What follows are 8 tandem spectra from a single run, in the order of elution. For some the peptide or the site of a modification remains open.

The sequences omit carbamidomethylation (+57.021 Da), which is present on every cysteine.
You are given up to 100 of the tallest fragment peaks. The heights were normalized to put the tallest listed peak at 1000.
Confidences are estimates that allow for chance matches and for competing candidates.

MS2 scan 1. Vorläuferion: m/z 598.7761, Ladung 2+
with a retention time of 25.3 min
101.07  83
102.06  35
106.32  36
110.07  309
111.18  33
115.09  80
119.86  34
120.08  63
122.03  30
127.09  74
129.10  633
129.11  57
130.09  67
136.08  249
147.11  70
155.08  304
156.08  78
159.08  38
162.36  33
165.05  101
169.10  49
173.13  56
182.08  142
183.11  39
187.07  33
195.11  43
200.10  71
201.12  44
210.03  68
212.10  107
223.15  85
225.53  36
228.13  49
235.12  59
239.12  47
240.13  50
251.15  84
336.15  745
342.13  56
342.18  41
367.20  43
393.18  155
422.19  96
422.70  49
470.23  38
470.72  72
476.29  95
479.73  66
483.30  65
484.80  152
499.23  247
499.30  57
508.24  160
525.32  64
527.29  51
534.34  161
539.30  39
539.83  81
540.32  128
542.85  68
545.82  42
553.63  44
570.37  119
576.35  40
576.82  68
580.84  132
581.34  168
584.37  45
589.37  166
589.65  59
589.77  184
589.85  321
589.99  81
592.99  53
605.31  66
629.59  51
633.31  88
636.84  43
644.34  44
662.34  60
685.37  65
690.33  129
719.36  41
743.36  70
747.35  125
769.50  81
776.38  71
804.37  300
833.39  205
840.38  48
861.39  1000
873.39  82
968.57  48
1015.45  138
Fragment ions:
136.08 immonium Y
182.08 y1
212.10 int(GGP)
336.15 y3
393.18 y4
422.19 b11-H2O²⁺
470.72 b12-H2O²⁺
479.73 b12²⁺
499.23 b13-H2O²⁺
508.24 b13²⁺
589.77 prec-H2O²⁺
605.31 a7
633.31 b7
690.33 b8
747.35 b9
776.38 a10
804.37 b10
833.39 a11
861.39 b11
Putative peptide: GGGR[Dimethyl]GGYGGGGPGY
P(correct): 70%
Other possibilities: none of these [30%]

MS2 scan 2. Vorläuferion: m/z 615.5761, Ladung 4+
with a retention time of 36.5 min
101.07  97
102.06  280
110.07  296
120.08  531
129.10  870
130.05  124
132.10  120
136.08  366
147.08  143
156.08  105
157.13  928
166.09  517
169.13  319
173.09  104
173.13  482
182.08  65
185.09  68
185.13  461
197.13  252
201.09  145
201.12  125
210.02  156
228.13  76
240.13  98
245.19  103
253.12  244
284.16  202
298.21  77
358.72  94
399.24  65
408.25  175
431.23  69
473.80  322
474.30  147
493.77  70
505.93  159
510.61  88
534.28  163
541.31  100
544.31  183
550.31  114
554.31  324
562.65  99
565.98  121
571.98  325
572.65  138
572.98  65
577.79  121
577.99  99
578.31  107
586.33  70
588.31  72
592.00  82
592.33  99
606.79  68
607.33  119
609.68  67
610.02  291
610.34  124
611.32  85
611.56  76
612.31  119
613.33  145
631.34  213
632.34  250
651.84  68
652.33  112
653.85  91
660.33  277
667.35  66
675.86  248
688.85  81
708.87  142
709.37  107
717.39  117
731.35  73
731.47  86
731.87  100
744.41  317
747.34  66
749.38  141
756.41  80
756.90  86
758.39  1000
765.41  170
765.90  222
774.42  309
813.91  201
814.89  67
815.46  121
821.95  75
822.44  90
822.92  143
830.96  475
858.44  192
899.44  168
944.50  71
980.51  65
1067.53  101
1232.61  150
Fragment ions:
101.07 immonium Q
102.06 immonium E
110.07 immonium H
120.08 immonium F
166.09 y1
173.13 a2
201.12 b2
253.12 y2
284.16 int(PVS)
505.93 y14³⁺
544.31 b5
611.32 prec-NH3⁴⁺
613.33 b6-H2O
631.34 b6
653.85 b13-H2O²⁺
660.33 y12²⁺
749.38 y14-H2O²⁺
758.39 y14²⁺
765.41 b22³⁺
813.91 y15-H2O²⁺
815.46 b8
822.92 y15²⁺
858.44 y16²⁺
944.50 b9
1232.61 y11
Putative peptide: TVKQSSLAEPVSPSKKHETTASF
P(correct): 90%
Theoretical neutral mass: 2458.2704 Da; Mass error: +2.0 ppm; Matched intensity: 34%; Organism: Homo sapiens

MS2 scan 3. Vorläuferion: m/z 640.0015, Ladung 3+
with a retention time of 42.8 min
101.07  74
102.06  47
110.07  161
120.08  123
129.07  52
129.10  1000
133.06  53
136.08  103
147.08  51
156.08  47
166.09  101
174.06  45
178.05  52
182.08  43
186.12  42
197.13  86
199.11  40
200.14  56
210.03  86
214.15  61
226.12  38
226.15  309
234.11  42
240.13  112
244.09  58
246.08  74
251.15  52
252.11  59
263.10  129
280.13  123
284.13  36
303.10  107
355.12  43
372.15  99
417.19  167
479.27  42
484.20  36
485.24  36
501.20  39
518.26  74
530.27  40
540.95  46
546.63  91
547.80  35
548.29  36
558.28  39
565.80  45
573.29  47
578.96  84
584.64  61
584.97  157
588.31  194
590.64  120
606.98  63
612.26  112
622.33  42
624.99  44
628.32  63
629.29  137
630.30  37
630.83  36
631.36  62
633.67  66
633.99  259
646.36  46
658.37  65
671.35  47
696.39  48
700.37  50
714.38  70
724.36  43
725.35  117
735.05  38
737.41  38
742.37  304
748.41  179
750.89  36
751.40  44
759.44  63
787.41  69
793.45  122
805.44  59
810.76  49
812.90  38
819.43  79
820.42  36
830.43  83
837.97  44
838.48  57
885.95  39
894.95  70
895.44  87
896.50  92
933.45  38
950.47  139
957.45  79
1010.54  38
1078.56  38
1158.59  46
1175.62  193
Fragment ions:
101.07 immonium Q
102.06 immonium E
110.07 immonium H
120.08 immonium F
136.08 immonium Y
166.09 y1
240.13 b2-H2O
263.10 y2-NH3
280.13 y2
372.15 int(NEQ)
417.19 y3
484.20 b4-NH3
485.24 int(NEQI)
518.26 int(PKYE)
530.27 y4
565.80 b9²⁺
588.31 y9²⁺
612.26 b5-NH3
629.29 b5
633.99 prec-NH3³⁺
646.36 int(PKYEK)
658.37 y5
700.37 y11-NH3²⁺
724.36 b6-H2O
725.35 b6-NH3
742.37 b6
750.89 b12²⁺
751.40 b12²⁺+i
759.44 int(PKYEKI)
787.41 y6
819.43 b13²⁺
830.43 y13²⁺
885.95 y14-H2O²⁺
894.95 y14²⁺
933.45 y7-NH3
950.47 y7
1078.56 y8
1158.59 y9-NH3
1175.62 y9
Putative peptide: KENEQIPKYEKIHNF selected as M+1
P(correct): 99%
Theoretical neutral mass: 1915.9792 Da; Matched intensity: 43%; Organism: Homo sapiens

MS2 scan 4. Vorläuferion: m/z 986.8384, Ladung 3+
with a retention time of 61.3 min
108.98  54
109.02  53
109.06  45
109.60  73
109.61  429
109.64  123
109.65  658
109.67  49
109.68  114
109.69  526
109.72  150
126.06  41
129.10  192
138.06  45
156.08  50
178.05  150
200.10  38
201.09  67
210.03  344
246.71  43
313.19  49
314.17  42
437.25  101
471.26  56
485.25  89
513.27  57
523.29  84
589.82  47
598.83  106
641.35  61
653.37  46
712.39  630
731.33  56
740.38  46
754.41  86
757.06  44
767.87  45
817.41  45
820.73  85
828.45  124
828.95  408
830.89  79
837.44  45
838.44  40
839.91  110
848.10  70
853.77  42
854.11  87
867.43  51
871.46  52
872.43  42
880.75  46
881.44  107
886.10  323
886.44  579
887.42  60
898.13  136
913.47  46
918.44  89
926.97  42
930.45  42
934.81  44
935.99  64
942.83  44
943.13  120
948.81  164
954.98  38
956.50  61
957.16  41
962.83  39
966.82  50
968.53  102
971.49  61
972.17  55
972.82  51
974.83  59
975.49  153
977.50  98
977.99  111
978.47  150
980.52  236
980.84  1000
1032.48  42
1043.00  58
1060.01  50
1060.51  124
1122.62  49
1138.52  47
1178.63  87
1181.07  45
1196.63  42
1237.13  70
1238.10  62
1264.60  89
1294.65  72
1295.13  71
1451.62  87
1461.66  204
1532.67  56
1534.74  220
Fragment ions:
437.25 y8²⁺
485.25 b4
589.82 y11-H2O²⁺
598.83 y11²⁺
712.39 y13²⁺
767.87 b13²⁺
817.41 b14²⁺
838.44 y15²⁺
872.43 b15-H2O²⁺
881.44 b15²⁺
918.44 y16²⁺
980.52 prec-H2O³⁺
980.84 prec-NH3³⁺
1043.00 b18²⁺
1060.01 y19²⁺
1060.51 y19²⁺+i
1122.62 b10
1178.63 y11-H2O
1196.63 y11
1237.13 y22²⁺
1294.65 y23²⁺
1534.74 b13
Putative peptide: NVRDIKIGPECHDVQPPEGRSRDGLL selected as M+1
P(correct): 90%
Theoretical neutral mass: 2956.4937 Da; Matched intensity: 28%; Organism: Homo sapiens

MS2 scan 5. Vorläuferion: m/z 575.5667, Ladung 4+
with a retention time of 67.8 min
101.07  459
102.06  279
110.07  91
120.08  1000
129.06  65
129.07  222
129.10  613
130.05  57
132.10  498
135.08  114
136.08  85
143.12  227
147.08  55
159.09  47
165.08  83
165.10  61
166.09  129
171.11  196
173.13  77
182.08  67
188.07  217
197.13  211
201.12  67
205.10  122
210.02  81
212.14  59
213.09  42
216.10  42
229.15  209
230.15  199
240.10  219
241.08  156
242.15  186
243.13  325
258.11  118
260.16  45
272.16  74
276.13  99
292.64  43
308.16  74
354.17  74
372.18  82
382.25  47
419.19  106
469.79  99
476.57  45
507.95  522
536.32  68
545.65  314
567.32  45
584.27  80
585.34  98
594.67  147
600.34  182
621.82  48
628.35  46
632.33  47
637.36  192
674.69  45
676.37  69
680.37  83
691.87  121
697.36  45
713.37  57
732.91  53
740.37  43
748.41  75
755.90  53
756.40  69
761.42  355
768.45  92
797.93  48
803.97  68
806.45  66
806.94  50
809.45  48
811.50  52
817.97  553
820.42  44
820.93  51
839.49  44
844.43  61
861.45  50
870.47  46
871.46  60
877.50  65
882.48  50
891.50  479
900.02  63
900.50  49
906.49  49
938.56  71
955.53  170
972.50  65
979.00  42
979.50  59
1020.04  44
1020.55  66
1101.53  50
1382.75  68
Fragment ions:
101.07 immonium Q
102.06 immonium E
120.08 immonium F
132.10 y1
143.12 a2
171.11 b2
212.14 int(TK-H2O)
230.15 int(TK)
240.10 int(QE-H2O)
242.15 y2-H2O
243.13 y2-NH3
258.11 int(QE)
260.16 y2
272.16 b3
276.13 int(FQ)
372.18 y3-NH3
382.25 b4-H2O
469.79 b9²⁺
507.95 b14³⁺
545.65 b15³⁺
594.67 b16³⁺
637.36 b17³⁺
676.37 y17³⁺
680.37 b18³⁺
697.36 int(PSRQDI)
761.42 b14²⁺
809.45 b15-NH3²⁺
817.97 b15²⁺
891.50 b16²⁺
938.56 b9
955.53 b17²⁺
1020.04 b18²⁺
1020.55 b18²⁺+i
Putative peptide: VATKPEKLAPSRQDIFQEQL selected as M+1
P(correct): 90%
Theoretical neutral mass: 2297.2379 Da; Matched intensity: 56%; Organism: Homo sapiens

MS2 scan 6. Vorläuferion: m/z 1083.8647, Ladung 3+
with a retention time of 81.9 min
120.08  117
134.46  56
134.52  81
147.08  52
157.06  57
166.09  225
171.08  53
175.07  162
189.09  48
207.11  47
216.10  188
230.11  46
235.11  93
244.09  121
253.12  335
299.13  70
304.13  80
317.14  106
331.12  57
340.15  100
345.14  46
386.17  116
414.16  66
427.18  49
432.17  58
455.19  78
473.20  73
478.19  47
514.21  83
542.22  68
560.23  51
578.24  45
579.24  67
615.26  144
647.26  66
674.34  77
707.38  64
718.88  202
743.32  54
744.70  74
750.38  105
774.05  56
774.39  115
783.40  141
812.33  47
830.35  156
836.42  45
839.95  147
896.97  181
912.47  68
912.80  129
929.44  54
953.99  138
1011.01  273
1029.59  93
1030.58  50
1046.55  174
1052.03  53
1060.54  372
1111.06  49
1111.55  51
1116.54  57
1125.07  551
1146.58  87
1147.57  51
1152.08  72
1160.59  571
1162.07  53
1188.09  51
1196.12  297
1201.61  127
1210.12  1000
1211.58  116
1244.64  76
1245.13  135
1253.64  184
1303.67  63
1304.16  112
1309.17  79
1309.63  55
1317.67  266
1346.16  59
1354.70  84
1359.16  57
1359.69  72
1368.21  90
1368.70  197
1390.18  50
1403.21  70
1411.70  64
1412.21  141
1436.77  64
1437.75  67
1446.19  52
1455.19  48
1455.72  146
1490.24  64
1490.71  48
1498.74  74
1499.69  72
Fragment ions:
120.08 immonium F
147.08 int(SS-CO)
157.06 int(SS-H2O)
166.09 y1
171.08 int(TS-H2O)
175.07 int(SS)
189.09 int(TS)
216.10 int(SQ)
230.11 int(QT)
235.11 y2-H2O
253.12 y2
299.13 int(SQT-H2O)
317.14 int(SQT)
340.15 y3
386.17 int(QQE)
427.18 y4
514.21 y5
615.26 y6
718.88 b12²⁺
743.32 y7
774.39 b13-H2O²⁺
783.40 b13²⁺
812.33 y8-H2O
830.35 y8
839.95 b14²⁺
896.97 b15²⁺
953.99 b16²⁺
1011.01 b17²⁺
1052.03 b18-NH3²⁺
1060.54 b18²⁺
1116.54 b19-NH3²⁺
1125.07 b19²⁺
1152.08 b20-NH3²⁺
1160.59 b20²⁺
1201.61 b21-NH3²⁺
1210.12 b21²⁺
1244.64 b22-H2O²⁺
1245.13 b22-NH3²⁺
1253.64 b22²⁺
1309.17 b23-NH3²⁺
1317.67 b23²⁺
1359.16 b24-H2O²⁺
1359.69 b24-NH3²⁺
1403.21 b25-NH3²⁺
1411.70 b25²⁺
1412.21 b25²⁺+i
1436.77 b12
1490.24 b27-NH3²⁺
1498.74 b27²⁺
Putative peptide: LQQERPIRNSVDELNNNVEAVSQTSSSSF selected as M+1
P(correct): 99%
Theoretical neutral mass: 3247.5705 Da; Matched intensity: 66%; Organism: Homo sapiens

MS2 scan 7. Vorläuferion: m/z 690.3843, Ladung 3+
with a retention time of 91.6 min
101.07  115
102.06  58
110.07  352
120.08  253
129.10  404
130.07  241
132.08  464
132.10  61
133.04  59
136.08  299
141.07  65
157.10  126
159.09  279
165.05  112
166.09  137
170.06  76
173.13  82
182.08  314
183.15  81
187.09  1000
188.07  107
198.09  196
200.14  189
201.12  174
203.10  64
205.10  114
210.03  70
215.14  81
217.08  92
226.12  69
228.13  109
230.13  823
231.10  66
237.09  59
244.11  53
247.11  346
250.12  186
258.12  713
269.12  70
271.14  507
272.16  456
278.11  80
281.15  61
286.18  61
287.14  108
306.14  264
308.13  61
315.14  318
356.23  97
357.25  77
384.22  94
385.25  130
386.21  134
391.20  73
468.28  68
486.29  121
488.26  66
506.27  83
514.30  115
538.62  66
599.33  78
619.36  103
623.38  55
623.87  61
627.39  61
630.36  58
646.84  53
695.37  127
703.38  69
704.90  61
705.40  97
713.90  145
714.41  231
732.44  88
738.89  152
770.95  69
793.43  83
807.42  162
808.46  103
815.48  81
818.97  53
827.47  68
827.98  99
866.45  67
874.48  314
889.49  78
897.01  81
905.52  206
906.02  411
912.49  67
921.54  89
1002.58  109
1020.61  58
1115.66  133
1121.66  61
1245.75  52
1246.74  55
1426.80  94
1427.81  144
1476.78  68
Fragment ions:
101.07 immonium Q
110.07 immonium H
136.08 immonium Y
159.09 immonium W
182.08 y1
230.13 a2
258.12 b2
269.12 int(GTQ-H2O)
271.14 int(GVN)
281.15 y2
287.14 int(GTQ)
315.14 b3
384.22 int(GVNL)
391.20 y3-H2O
506.27 int(PAHTV)
619.36 int(PAHTVI)
695.37 y6
704.90 y13-H2O²⁺
705.40 y13-H2O²⁺+i
713.90 y13²⁺
714.41 y13²⁺+i
808.46 y7
827.47 y15²⁺
827.98 y15²⁺+i
905.52 y17²⁺
906.02 y17²⁺+i
921.54 y8
1020.61 y9
1121.66 y10
1426.80 y13
1427.81 y13+i
Putative peptide: AWGVNLPAHTVIIKGTQVY selected as M+2
P(correct): 98%
Theoretical neutral mass: 2066.1313 Da; Matched intensity: 41%; Organism: Homo sapiens

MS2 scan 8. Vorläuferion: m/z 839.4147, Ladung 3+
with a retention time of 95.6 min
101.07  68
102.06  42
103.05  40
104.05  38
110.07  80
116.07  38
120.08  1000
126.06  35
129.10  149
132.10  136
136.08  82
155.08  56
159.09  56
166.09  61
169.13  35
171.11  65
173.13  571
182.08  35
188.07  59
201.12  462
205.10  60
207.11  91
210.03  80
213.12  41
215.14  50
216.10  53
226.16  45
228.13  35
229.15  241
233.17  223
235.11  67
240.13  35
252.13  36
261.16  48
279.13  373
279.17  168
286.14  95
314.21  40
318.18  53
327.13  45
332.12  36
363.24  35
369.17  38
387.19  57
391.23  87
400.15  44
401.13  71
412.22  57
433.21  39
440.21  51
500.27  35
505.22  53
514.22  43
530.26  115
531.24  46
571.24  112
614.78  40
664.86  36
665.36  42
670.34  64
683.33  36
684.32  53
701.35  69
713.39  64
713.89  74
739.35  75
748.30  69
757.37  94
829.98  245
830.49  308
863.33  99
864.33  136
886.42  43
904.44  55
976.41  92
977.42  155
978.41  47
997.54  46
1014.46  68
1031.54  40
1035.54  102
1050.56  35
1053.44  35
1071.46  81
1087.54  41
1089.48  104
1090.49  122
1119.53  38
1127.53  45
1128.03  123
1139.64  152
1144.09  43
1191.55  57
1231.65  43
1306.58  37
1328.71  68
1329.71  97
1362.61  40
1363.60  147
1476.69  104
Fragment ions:
101.07 a1
102.06 immonium E
120.08 immonium F
132.10 y1
216.10 b2
252.13 int(GPP)
261.16 y2-H2O
279.17 y2
286.14 int(DLG)
391.23 int(PPPV)
400.15 b4-H2O
401.13 b4-NH3
514.22 b5-NH3
531.24 b5
571.24 b6-NH3
664.86 y12²⁺
665.36 y12²⁺+i
670.34 int(PKETVD)
683.33 b7-H2O
684.32 b7-NH3
701.35 b7
713.39 y13²⁺
713.89 y13²⁺+i
1035.54 y9
1071.46 b11-H2O
1089.48 b11
1090.49 b11+i
1231.65 y11
1328.71 y12
1329.71 y12+i
1362.61 b14-H2O
1363.60 b14-NH3
Putative peptide: QSSDLGLEDSGPPPVPKETVDSFL selected as M+2
P(correct): 90%
Theoretical neutral mass: 2513.2173 Da; Matched intensity: 35%; Organism: Homo sapiens

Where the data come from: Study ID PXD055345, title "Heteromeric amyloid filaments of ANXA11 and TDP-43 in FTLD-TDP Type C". The sample originates from Homo sapiens. Sample details: material: prefrontal cortex, sarkosyl-insoluble filament extract; clinical group: FTLD-TDP type C; extract: sarkosyl-insoluble, chymotrypsin digest; fraction: 3. Proteolysis was carried out with chymotrypsin. Mass spectrometer: Q Exactive Plus. Fragmentation method: HCD.